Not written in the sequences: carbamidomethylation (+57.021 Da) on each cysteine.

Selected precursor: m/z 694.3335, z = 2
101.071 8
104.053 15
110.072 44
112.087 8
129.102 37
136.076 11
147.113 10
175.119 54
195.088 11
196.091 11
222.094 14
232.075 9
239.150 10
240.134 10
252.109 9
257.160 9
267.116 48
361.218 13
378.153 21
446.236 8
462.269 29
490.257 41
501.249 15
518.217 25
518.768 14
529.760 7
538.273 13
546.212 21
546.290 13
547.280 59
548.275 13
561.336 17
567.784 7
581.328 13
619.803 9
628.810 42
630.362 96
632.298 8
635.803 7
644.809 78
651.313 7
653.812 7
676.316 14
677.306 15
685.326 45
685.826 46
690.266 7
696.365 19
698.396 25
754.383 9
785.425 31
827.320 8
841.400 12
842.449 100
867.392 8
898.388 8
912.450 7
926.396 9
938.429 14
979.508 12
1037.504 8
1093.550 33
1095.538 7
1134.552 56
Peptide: MYGGHGSHVTSVR
Reliability: 0.99
Next best: none in contention
Mods: none; Precursor mass error: +4.5 ppm; Intensity explained: 58%; Bonds covered: 11 of 12; Observed mass: 1386.652 Da; Order not fixed by the main ion series: S11-V12
Peaks accounted for: y1 (175.119), y3 (361.218), y4 (462.269), y5 (561.336), y6 (698.396), y7 (785.425), y8 (842.449), y9 (979.508), y9 2+ (490.257), y10 2+ (518.768), y11 (1093.550), y11 2+ (547.280), y12 2+ (628.810), b5 (546.212), b7 (690.266), b8 (827.320), b9 (926.396), y2-NH3 (257.160), y11-H2O 2+ (538.273), y12-H2O 2+ (619.803), a2 (267.116), a5 (518.217), precursor-H2O 2+ (685.326), int GH (195.088), int GGH (252.109), Imm-M (104.053), Imm-H (110.072), Imm-R-NH3 (112.087), Imm-Y (136.076), precursor-H2O 2+ isotope (685.826)

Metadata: The biological material was derived from Homo sapiens. The digesting enzyme was trypsin. Fragmentation: HCD.